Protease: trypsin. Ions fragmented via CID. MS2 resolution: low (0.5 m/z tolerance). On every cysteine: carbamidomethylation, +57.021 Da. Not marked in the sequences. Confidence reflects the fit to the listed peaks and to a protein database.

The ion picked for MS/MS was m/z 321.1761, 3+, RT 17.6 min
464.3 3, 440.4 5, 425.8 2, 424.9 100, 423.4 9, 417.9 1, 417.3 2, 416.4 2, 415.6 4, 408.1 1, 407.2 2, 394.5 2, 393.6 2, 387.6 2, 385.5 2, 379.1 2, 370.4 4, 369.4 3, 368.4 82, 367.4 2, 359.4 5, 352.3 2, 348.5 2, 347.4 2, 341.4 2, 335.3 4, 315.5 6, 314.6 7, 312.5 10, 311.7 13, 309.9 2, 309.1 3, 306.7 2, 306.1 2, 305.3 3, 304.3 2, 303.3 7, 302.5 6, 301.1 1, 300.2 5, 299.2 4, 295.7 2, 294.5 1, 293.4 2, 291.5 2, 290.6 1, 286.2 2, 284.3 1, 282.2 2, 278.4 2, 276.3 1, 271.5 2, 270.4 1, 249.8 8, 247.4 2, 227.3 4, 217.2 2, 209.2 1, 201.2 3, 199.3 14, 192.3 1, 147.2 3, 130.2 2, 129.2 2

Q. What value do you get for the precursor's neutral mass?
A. 960.506 Da, the result of (m/z minus 1.00728) times 3.

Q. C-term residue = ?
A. Lysine, K.

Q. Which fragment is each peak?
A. 147.2 = y1+; 199.3 = a2+; 227.3 = b2+; 249.8 = b4++; 335.3 = y3+; 368.4 = y6++; 424.9 = y7++; 464.3 = y4+

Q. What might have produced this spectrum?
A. LIRDEGMK (confidence 99%)